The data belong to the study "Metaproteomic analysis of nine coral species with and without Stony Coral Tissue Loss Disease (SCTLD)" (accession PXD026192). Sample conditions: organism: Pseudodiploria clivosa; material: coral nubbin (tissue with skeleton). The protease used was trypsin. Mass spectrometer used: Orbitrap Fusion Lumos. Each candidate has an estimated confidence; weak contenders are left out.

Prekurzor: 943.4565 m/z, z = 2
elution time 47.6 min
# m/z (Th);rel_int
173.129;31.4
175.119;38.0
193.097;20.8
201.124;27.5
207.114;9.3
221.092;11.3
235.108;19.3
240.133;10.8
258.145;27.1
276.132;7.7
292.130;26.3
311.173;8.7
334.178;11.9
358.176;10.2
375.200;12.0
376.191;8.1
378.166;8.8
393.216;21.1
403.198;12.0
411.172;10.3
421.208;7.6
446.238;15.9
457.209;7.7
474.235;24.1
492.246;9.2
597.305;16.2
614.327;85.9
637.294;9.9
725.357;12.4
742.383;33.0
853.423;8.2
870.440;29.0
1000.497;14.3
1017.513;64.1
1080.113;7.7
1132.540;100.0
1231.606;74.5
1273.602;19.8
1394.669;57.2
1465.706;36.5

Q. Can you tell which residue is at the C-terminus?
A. It is arginine (R).

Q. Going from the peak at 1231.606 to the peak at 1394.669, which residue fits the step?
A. Observed difference: 163.063. Matching residue: tyrosine (Y). Residue mass: 163.063.

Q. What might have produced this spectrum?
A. SLGYAYVN(deam)FQQPAAAER
Probability correct: 0.99

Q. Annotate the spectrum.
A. y1 +R = 175.119; y3 +AE = 375.200; y4 +A = 446.238; y6 +PA = 614.327; y7 +Q = 742.383; y8 +Q = 870.440; y9 +F = 1017.513; y10 +N(deam) = 1132.540; y11 +V = 1231.606; y12 +Y = 1394.669; y13 +A = 1465.706; b2 +SL = 201.124; b3 +G = 258.145; b4 +Y = 421.208; b5 +A = 492.246; y3-NH3 = 358.176; y6-NH3 = 597.305; y7-NH3 = 725.357; y8-NH3 = 853.423; b3-H2O = 240.133; b4-H2O = 403.198; b5-H2O = 474.235; b6-H2O = 637.294; a2 = 173.129; a4 = 393.216; int GY-CO = 193.097; int YA-CO = 207.114; int GY = 221.092; int YA = 235.108; int FQ = 276.132; int GYA = 292.130; int PAAA = 311.173; int LGY = 334.178; int YVN(deam) = 378.166

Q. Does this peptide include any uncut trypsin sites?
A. No site was missed.